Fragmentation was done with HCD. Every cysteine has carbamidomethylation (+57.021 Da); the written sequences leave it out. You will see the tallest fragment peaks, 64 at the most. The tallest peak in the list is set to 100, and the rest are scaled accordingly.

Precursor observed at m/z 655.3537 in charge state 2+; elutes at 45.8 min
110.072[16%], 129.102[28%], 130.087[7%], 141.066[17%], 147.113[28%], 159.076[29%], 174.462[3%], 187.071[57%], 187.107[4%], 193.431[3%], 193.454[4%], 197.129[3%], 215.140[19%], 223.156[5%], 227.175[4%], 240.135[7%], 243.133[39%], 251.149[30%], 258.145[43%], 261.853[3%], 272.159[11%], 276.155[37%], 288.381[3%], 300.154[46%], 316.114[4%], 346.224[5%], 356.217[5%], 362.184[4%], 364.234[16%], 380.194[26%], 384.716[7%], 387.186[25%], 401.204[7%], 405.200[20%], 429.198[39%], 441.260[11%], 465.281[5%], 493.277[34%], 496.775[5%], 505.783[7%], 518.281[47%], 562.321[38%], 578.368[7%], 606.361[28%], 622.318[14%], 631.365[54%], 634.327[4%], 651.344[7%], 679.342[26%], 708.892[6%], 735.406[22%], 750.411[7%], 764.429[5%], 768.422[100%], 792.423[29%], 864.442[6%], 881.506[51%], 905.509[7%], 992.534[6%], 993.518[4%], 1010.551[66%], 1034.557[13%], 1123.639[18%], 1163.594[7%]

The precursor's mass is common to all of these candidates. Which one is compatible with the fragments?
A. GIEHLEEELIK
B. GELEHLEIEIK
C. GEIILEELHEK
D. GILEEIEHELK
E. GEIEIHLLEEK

E.

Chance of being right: 99%
Peaks accounted for: 110.07 is Imm-H, 129.10 is y1-H2O, 130.09 is y1-NH3, 147.11 is y1, 159.08 is a2, 187.07 is b2, 215.14 is internal EI-CO, 223.16 is internal IH-CO, 227.18 is internal LL, 243.13 is internal EI, 251.15 is internal IH, 258.15 is y2-H2O, 272.16 is a3, 276.16 is y2, 300.15 is b3, 356.22 is internal IEI, 362.18 is internal EIH-H2O, 364.23 is internal IHL, 380.19 is internal EIH, 384.72 is y6++, 387.19 is y3-H2O, 401.20 is a4, 405.20 is y3, 429.20 is b4, 441.26 is y7++, 493.28 is internal IEIH, 496.78 is y8-H2O++, 505.78 is y8++, 518.28 is y4, 562.32 is y9++, 631.37 is y5, 651.34 is a6, 679.34 is b6, 750.41 is y6-H2O, 764.43 is a7, 768.42 is y6, 792.42 is b7, 881.51 is y7, 905.51 is b8, 992.53 is y8-H2O, 993.52 is y8-NH3, 1010.55 is y8, 1034.56 is b9, 1123.64 is y9, 1163.59 is b10